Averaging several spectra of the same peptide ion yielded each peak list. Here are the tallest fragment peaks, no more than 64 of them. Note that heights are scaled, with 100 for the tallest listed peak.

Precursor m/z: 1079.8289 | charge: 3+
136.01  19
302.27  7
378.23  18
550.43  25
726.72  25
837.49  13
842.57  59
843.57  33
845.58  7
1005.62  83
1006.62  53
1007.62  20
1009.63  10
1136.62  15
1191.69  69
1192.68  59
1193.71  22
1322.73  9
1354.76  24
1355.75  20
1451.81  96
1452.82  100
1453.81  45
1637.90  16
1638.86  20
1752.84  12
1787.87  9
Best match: M[Oxidation]TESSVLDAHVAEVDGEPYWYYEYLVR (prob. 0.90)
PTMs: oxidation on M1 | Chemical formula: C147H209N33O48S | Intensity explained: 82% | Cleavages seen: 9 of 26
Peak labels: 136.01 = Imm-Y, 378.23 = b3, 550.43 = y4, 726.72 = y10²⁺, 842.57 = y6, 843.57 = y6 iso1, 1005.62 = y7, 1006.62 = y7 iso1, 1191.69 = y8, 1192.68 = y8 iso1, 1354.76 = y9, 1355.75 = y9 iso1, 1451.81 = y10, 1452.82 = y10 iso1, 1637.90 = y12, 1638.86 = y12 iso1, 1752.84 = y13

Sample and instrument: Taxon: Zea mays. Method used for fragmentation: HCD. MS2 resolution: low (0.5 m/z tolerance).